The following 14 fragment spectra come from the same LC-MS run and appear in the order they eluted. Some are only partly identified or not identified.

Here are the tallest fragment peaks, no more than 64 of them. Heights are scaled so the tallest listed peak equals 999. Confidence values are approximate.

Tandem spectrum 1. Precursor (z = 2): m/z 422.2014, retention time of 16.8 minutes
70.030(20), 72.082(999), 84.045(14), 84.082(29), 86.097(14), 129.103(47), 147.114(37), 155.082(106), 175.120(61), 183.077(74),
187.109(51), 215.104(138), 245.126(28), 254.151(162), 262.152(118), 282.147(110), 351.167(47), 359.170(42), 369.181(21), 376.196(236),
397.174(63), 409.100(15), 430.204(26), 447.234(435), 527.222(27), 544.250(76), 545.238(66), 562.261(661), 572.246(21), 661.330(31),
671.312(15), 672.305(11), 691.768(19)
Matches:
1. AE(-18.01)VDASNR, 85%
2. none of these, 15%
Molecular formula: C33H54N12O14
Calculated mass: 842.3882 Da
Fragment assignments: 175.120 [y(1)+], 376.196 [y(3)+], 447.234 [y(4)+], 562.261 [y(5)+], 661.330 [y(6)+], 183.077 [b(2)+], 282.147 [b(3)+], 397.174 [b(4)+], 359.170 [y(3)-NH3+], 430.204 [y(4)-NH3+], 544.250 [y(5)-H2O+], 545.238 [y(5)-NH3+], 155.082 [a(2)+], 254.151 [a(3)+], 369.181 [a(4)+], 187.109 [internal VD-CO], 215.104 [internal VD], 72.082 [immonium V]

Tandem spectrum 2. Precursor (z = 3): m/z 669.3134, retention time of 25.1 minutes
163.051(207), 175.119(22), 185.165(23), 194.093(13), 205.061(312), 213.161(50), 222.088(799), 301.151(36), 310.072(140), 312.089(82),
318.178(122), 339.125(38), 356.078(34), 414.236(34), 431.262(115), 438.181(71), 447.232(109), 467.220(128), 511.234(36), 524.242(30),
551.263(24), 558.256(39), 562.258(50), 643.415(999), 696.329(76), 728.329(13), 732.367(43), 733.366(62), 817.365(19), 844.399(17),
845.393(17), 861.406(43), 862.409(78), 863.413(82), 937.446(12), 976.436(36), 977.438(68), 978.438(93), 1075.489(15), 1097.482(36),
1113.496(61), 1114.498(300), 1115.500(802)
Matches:
1. MSQADREKEIHESMASR as its M+1 isotope, 75%
2. none of these, 25%
Fragment assignments: 175.119 [y(1)+], 551.263 [y(5)+], 817.365 [y(7)+], 937.446 [y(16)++], 1075.489 [b(9)+]

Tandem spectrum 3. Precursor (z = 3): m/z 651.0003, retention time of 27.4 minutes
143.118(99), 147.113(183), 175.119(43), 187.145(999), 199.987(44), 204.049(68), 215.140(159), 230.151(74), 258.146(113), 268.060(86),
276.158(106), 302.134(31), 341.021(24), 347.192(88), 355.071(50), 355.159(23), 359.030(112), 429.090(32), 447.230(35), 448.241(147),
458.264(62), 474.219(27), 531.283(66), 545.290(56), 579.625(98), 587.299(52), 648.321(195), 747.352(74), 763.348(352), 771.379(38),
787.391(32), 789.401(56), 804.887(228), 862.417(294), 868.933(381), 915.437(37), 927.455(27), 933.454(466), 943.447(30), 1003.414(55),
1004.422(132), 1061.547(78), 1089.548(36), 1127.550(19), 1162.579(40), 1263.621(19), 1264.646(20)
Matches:
1. TLK(+58.01)GETTTKAVDAETAEK, 50%
2. none of these, 50%
Fragment assignments: 147.113 [y(1)+], 276.158 [y(2)+], 347.192 [y(3)+], 448.241 [y(4)+], 648.321 [y(6)+], 763.348 [y(7)+], 862.417 [y(8)+], 933.454 [y(9)+], 1061.547 [y(10)+], 531.283 [y(10)++], 868.933 [y(16)++], 579.625 [y(16)+++], 215.140 [b(2)+], 458.264 [b(4)+], 587.299 [b(5)+], 789.401 [b(7)+], 545.290 [b(10)++], 258.146 [y(2)-H2O+], 915.437 [y(9)-H2O+], 771.379 [b(7)-H2O+], 187.145 [a(2)+], 230.151 [internal TK], 302.134 [internal AET], 474.219 [internal K(+58.01)GET]

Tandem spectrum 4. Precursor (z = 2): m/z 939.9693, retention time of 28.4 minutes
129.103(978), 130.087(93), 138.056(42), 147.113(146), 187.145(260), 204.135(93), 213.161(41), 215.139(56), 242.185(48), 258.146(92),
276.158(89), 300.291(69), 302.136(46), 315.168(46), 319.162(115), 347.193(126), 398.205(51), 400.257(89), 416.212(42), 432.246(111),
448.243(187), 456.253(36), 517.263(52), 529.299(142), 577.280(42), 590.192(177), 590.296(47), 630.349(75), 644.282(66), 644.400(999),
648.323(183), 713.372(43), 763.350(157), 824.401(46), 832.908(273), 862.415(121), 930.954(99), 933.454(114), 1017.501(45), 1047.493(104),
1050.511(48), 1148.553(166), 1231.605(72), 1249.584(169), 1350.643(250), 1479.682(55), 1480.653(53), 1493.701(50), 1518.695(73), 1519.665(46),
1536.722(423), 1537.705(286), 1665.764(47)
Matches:
1. TLKGETTTNAVDAETAEK, 75%
2. none of these, 25%
Fragment assignments: 147.113 [y(1)+], 276.158 [y(2)+], 347.193 [y(3)+], 448.243 [y(4)+], 577.280 [y(5)+], 648.323 [y(6)+], 763.350 [y(7)+], 862.415 [y(8)+], 933.454 [y(9)+], 1047.493 [y(10)+], 1148.553 [y(11)+], 1249.584 [y(12)+], 1350.643 [y(13)+], 1479.682 [y(14)+], 1536.722 [y(15)+], 832.908 [y(16)++], 215.139 [b(2)+], 400.257 [b(4)+], 529.299 [b(5)+], 630.349 [b(6)+], 1017.501 [b(10)+], 1231.605 [b(12)+], 129.103 [y(1)-H2O+], 130.087 [y(1)-NH3+], 258.146 [y(2)-H2O+], 1518.695 [y(15)-H2O+], 1519.665 [y(15)-NH3+], 824.401 [y(16)-NH3++], 713.372 [b(7)-H2O+], 187.145 [a(2)+], 930.954 [prec-H2O++], 242.185 [internal LK], 302.136 [internal AET], 315.168 [internal KGE], 416.212 [internal KGET]

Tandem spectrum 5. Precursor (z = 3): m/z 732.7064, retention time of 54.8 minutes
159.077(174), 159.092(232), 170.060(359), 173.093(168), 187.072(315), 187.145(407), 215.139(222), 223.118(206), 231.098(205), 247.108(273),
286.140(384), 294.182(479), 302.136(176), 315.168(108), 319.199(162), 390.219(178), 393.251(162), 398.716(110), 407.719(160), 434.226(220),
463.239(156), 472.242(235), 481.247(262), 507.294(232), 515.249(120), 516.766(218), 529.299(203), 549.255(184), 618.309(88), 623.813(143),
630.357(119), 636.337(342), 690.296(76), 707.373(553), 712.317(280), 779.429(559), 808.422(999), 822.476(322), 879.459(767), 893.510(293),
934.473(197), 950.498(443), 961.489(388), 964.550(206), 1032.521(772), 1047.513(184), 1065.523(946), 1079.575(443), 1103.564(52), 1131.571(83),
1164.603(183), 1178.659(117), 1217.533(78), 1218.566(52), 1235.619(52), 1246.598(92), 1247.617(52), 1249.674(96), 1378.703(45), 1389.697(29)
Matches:
1. TLKGETTTEAVDAATAENVFK, 75%
2. none of these, 25%
Fragment assignments: 294.182 [y(2)+], 393.251 [y(3)+], 507.294 [y(4)+], 636.337 [y(5)+], 707.373 [y(6)+], 808.422 [y(7)+], 879.459 [y(8)+], 950.498 [y(9)+], 1065.523 [y(10)+], 1164.603 [y(11)+], 1235.619 [y(12)+], 215.139 [b(2)+], 529.299 [b(5)+], 961.489 [b(9)+], 481.247 [b(9)++], 1032.521 [b(10)+], 516.766 [b(10)++], 623.813 [b(12)++], 1047.513 [y(10)-H2O+], 407.719 [b(8)-H2O++], 472.242 [b(9)-H2O++], 187.145 [a(2)+], 159.077 [internal GE-CO], 173.093 [internal AT], 187.072 [internal GE], 231.098 [internal ET], 286.140 [internal AVD], 302.136 [internal TEA], 315.168 [internal KGE]

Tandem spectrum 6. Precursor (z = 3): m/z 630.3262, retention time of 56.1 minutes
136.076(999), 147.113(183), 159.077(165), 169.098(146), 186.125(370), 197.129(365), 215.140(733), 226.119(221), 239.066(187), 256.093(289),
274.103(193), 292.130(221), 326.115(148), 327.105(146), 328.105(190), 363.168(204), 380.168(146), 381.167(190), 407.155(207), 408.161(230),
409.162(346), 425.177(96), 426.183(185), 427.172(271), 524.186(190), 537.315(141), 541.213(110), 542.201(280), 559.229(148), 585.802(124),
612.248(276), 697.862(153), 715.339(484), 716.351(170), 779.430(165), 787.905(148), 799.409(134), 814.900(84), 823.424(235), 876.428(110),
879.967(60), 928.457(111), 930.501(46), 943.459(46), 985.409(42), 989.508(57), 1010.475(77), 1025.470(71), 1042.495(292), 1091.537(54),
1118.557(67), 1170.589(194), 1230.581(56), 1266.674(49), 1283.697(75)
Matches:
1. ELAYQIKNEFDRFSK as its M+1 isotope, 99%
Molecular formula: C86H130N22O26
Calculated mass: 1886.9527 Da
Protein's organism: Plasmodium falciparum
Fragment assignments: 147.113 [y(1)+], 537.315 [y(4)+], 799.409 [y(6)+], 928.457 [y(7)+], 1042.495 [y(8)+], 1170.589 [y(9)+], 585.802 [y(9)++], 787.905 [y(12)++], 823.424 [y(13)++], 879.967 [y(14)++], 1025.470 [y(8)-NH3+], 697.862 [y(11)-NH3++], 814.900 [y(13)-NH3++], 215.140 [a(2)+], 363.168 [internal AYQ], 136.076 [immonium Y]

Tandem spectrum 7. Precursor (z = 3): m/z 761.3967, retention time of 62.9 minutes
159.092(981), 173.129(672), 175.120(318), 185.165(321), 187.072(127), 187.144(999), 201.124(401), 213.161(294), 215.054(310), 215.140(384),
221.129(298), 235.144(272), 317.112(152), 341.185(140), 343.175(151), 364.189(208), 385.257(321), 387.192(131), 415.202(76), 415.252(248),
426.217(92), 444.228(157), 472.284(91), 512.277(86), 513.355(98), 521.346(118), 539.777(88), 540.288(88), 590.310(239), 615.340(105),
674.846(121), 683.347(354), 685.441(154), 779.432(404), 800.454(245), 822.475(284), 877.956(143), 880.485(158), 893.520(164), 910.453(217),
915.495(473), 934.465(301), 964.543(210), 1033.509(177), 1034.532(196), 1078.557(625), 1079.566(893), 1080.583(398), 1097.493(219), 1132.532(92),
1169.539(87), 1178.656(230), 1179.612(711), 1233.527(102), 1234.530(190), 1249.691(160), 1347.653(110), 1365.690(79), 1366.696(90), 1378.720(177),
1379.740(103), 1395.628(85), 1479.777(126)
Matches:
1. TLK(+72.02)GETTTEAVDAATAEKVFK, 75%
2. none of these, 25%
Fragment assignments: 521.346 [y(4)+], 822.475 [y(7)+], 893.520 [y(8)+], 964.543 [y(9)+], 1079.566 [y(10)+], 540.288 [y(10)++], 1178.656 [y(11)+], 1249.691 [y(12)+], 1378.720 [y(13)+], 1479.777 [y(14)+], 934.465 [y(18)++], 1034.532 [y(19)++], 215.140 [b(2)+], 415.252 [b(3)+], 472.284 [b(4)+], 1033.509 [b(9)+], 343.175 [b(6)-NH3++], 444.228 [b(8)-NH3++], 187.144 [a(2)+]

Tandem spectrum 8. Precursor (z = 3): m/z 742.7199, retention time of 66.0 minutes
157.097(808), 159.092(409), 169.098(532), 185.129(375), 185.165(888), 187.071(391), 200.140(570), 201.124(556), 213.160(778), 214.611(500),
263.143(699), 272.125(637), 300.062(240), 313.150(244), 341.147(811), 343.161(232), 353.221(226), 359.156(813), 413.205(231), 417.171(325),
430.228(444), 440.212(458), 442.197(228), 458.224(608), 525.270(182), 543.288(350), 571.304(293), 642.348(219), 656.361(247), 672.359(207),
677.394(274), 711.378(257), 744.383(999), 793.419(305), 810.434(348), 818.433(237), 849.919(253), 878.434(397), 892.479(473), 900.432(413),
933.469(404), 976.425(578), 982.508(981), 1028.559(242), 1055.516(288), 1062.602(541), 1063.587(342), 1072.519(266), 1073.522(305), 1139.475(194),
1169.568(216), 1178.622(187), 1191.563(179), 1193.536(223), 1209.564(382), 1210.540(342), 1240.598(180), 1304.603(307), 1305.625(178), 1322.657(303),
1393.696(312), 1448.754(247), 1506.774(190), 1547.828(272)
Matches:
1. VGDSVIAIHGIKEEVSGGTNLM, 99%
Molecular formula: C95H160N26O33S
Calculated mass: 2225.1362 Da
Protein's organism: Plasmodium falciparum
Termini: one end was not made by the enzyme
Fragment assignments: 263.143 [y(2)+], 157.097 [b(2)+], 272.125 [b(3)+], 359.156 [b(4)+], 458.224 [b(5)+], 571.304 [b(6)+], 642.348 [b(7)+], 892.479 [b(9)+], 1062.602 [b(11)+], 1448.754 [b(14)+], 1547.828 [b(15)+], 982.508 [b(20)++], 1055.516 [y(21)-NH3++], 341.147 [b(4)-H2O+], 440.212 [b(5)-H2O+], 430.228 [a(5)+]

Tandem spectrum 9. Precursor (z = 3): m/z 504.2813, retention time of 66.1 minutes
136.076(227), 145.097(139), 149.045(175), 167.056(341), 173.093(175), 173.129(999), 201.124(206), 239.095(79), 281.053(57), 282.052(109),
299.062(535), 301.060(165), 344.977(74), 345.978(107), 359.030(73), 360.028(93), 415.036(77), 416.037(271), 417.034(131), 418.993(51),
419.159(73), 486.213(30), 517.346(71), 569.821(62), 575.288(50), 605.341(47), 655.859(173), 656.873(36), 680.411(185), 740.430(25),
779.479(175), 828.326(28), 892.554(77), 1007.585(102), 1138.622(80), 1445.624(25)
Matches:
1. TVTAMDIVYSLK(+14.02)R, 70%
2. TVTAMDIVYSLKR(+14.02), 15%
3. none of these, 15%
Protein's organism: Plasmodium falciparum
Fragment assignments (first sequence): 517.346 [y(4)+], 680.411 [y(5)+], 779.479 [y(6)+], 892.554 [y(7)+], 1007.585 [y(8)+], 1138.622 [y(9)+], 569.821 [y(9)++], 605.341 [y(10)++], 655.859 [y(11)++], 201.124 [b(2)+], 173.129 [a(2)+], 145.097 [internal TA-CO], 173.093 [internal TA], 419.159 [internal TAMD], 136.076 [immonium Y]

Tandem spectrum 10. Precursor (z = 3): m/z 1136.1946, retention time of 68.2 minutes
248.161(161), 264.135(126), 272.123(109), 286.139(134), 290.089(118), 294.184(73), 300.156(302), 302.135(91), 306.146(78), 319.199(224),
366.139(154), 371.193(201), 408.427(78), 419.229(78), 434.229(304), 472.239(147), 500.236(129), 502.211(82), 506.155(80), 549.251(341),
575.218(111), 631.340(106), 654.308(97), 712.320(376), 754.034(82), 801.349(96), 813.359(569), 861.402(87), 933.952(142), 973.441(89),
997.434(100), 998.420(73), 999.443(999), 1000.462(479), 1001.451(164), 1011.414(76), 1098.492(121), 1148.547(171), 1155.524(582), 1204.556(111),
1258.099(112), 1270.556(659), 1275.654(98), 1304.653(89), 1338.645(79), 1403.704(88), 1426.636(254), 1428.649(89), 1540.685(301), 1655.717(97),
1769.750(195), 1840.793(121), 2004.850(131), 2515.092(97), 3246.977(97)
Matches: unassigned

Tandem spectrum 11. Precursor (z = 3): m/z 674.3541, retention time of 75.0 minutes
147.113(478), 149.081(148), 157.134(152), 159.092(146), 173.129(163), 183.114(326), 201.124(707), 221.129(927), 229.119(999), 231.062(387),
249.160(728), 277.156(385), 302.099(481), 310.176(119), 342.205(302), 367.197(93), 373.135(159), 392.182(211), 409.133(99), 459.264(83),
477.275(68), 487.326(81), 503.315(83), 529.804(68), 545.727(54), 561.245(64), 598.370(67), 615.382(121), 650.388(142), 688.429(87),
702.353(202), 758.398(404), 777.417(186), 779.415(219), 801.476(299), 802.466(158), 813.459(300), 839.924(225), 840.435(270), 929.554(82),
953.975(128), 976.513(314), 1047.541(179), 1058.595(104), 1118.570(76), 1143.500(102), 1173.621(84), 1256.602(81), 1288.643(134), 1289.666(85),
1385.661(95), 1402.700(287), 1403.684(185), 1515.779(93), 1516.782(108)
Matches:
1. LDLYINDDEKWQNIIK as its M+1 isotope, 99%
Molecular formula: C92H142N22O29
Calculated mass: 2019.0313 Da
Protein's organism: Plasmodium falciparum
Fragment assignments: 147.113 [y(1)+], 487.326 [y(4)+], 615.382 [y(5)+], 801.476 [y(6)+], 929.554 [y(7)+], 1058.595 [y(8)+], 529.804 [y(8)++], 1173.621 [y(9)+], 1288.643 [y(10)+], 1402.700 [y(11)+], 1515.779 [y(12)+], 758.398 [y(12)++], 839.924 [y(13)++], 953.975 [y(15)++], 229.119 [b(2)+], 342.205 [b(3)+], 1385.661 [y(11)-NH3+], 201.124 [a(2)+], 392.182 [internal DLY], 159.092 [immonium W], 1516.782 [y(12)+ iso1]

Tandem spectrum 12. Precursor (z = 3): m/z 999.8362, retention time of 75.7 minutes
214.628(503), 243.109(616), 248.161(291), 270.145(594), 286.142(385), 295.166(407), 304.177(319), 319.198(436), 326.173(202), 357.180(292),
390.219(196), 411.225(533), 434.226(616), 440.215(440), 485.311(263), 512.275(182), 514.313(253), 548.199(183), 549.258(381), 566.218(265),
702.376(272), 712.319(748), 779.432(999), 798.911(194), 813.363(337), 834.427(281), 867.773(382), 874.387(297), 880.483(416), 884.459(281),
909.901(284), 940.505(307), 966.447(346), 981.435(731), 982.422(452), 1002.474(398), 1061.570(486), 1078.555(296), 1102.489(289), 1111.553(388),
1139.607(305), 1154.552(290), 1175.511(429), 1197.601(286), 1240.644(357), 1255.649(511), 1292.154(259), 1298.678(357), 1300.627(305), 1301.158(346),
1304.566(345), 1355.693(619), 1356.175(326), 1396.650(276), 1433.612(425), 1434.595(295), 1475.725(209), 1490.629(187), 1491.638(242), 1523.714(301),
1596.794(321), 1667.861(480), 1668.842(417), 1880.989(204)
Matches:
1. TSVNDSDGVEILVANQVFNNKNNIYTK as its M+1 isotope, 85%
2. none of these, 15%
Molecular formula: C129H206N36O46
Calculated mass: 2995.4887 Da
Protein's organism: Plasmodium falciparum
Fragment assignments: 248.161 [y(2)+], 411.225 [y(3)+], 880.483 [y(7)+], 1255.649 [y(10)+], 1596.794 [y(13)+], 798.911 [y(13)++], 1667.861 [y(14)+], 834.427 [y(14)++], 940.505 [y(16)++], 1061.570 [y(18)++], 1139.607 [y(20)++], 1240.644 [y(22)++], 270.145 [b(3)-H2O+], 286.142 [internal GVE]

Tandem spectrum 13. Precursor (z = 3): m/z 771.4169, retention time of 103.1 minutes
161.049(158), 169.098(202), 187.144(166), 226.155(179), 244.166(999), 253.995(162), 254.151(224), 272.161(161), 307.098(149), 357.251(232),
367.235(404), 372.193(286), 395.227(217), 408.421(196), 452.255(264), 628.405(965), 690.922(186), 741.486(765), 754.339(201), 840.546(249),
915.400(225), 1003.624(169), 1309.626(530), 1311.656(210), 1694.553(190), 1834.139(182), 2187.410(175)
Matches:
1. QGLLGEN(-17.03)EEKLDYVLGLTLPK, 25%
2. Q(-17.03)GLLGENEEKLDYVLGLTLPK, 10%
3. none of these, 65%
Fragment assignments (first sequence): 244.166 [y(2)+], 357.251 [y(3)+], 628.405 [y(6)+], 741.486 [y(7)+], 840.546 [y(8)+], 1003.624 [y(9)+], 1309.626 [b(12)+], 226.155 [y(2)-H2O+], 395.227 [b(4)-NH3+], 452.255 [b(5)-NH3+], 254.151 [internal GLT-H2O], 272.161 [internal GLT]

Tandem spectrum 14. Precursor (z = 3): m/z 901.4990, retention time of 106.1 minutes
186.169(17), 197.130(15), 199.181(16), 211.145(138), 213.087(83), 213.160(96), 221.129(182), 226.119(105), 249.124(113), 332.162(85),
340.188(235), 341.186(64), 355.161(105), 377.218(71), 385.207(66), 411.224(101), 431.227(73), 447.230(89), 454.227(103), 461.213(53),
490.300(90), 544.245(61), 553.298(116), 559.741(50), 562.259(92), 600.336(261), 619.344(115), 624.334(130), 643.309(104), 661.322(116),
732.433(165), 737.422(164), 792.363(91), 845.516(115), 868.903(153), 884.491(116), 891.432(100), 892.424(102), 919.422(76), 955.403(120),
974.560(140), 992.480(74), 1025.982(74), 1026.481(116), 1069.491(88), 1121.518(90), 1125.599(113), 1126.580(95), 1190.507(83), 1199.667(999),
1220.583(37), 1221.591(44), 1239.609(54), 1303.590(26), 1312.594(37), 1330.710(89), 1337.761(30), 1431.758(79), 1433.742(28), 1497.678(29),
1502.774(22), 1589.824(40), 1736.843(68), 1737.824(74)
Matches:
1. LVP(+15.99)DIQVALFSATMPQEILELTTR as its M+1 isotope, 90%
Molecular formula: C121H201N29O38S
Calculated mass: 2700.4408 Da
Protein's organism: Plasmodium falciparum
Fragment assignments: 377.218 [y(3)+], 490.300 [y(4)+], 619.344 [y(5)+], 732.433 [y(6)+], 845.516 [y(7)+], 974.560 [y(8)+], 600.336 [y(10)++], 1330.710 [y(11)+], 1431.758 [y(12)+], 1589.824 [y(14)+], 213.160 [b(2)+], 1199.667 [b(11)+], 355.161 [internal PQE]

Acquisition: Taxon: Plasmodium falciparum 3D7. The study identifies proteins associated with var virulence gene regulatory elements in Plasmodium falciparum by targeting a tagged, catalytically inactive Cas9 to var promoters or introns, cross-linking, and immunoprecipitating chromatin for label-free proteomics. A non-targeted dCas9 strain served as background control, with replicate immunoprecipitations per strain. Experimental condition: strain: 3D7. Proteins were digested with trypsin. Instrument = Q Exactive HF-X; fragmentation = HCD.